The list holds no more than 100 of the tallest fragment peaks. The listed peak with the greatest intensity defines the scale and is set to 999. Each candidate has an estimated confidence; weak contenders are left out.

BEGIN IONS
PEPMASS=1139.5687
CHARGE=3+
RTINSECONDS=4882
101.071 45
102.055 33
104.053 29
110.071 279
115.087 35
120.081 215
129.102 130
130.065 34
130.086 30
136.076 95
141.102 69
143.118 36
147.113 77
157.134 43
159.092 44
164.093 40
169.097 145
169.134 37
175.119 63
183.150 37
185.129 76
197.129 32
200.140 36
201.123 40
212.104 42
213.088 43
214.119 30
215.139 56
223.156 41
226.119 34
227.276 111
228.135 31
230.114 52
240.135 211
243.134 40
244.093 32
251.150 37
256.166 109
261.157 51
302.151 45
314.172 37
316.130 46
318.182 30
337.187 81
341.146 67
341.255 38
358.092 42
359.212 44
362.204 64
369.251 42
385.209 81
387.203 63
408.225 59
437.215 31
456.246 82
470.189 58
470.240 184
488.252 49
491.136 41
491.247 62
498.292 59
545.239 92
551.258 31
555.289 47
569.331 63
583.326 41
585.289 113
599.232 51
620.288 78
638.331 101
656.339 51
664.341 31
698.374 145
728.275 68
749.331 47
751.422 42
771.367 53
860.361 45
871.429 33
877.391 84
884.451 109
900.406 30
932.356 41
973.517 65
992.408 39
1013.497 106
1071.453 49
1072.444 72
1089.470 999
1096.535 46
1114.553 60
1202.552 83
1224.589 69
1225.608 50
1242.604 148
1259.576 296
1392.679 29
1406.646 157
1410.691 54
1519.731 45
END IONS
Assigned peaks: [(147.113, "y1 +K"), (261.157, "y2 +N"), (362.204, "y3 +T"), (491.247, "y4 +E"), (620.288, "y5 +E"), (749.331, "y6 +E"), (877.391, "y7 +Q"), (1089.470, "y9 +PD"), (545.239, "y9²⁺"), (1202.552, "y10 +I"), (1259.576, "y11 +G"), (1406.646, "y12 +F"), (1519.731, "y13 +L"), (185.129, "b2 +LA"), (256.166, "b3 +A"), (369.251, "b4 +I"), (498.292, "b5 +E"), (569.331, "b6 +A"), (698.374, "b7 +E"), (884.451, "b8 +W"), (1013.497, "b9 +E"), (1114.553, "b10 +T"), (1242.604, "b11 +Q"), (1410.691, "b13 +PA"), (129.102, "y1-H2O"), (130.086, "y1-NH3"), (860.361, "y7-NH3"), (1071.453, "y9-H2O"), (1072.444, "y9-NH3"), (1096.535, "b10-H2O"), (1224.589, "b11-H2O"), (1392.679, "b13-H2O"), (157.134, "a2"), (341.255, "a4"), (141.102, "internal PA-CO"), (169.097, "internal PA"), (197.129, "internal TL-H2O"), (212.104, "internal TQ-H2O"), (213.088, "internal PD"), (215.139, "internal TL"), (226.119, "internal QP"), (230.114, "internal TQ"), (240.135, "internal APA"), (243.134, "internal IE"), (244.093, "internal DQ"), (314.172, "internal AIE"), (316.130, "internal EW"), (318.182, "internal LFG"), (337.187, "internal PAPA"), (341.146, "internal PDQ"), (385.209, "internal AAIE"), (387.203, "internal PAAF"), (408.225, "internal PAPAA"), (470.189, "internal PDQE"), (488.252, "internal PAAFT"), (599.232, "internal PDQEE"), (728.275, "internal PDQEEE"), (101.071, "Imm-Q"), (102.055, "Imm-E"), (120.081, "Imm-F"), (159.092, "Imm-W")]
Ranked matches:
1. LAAIEAEWETQPAPAAFTLFGIPDQEEETNK, 90%
Modifications: none | Formula: C154H230N36O52 | Monoisotopic mass: 3415.6460 Da | Intensity explained: 71% | Cleavages seen: 23 of 30 | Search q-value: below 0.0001 | Precursor neutral mass: 3415.684 Da

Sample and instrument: Peptides were produced with trypsin as the protease. Fragmentation method: HCD.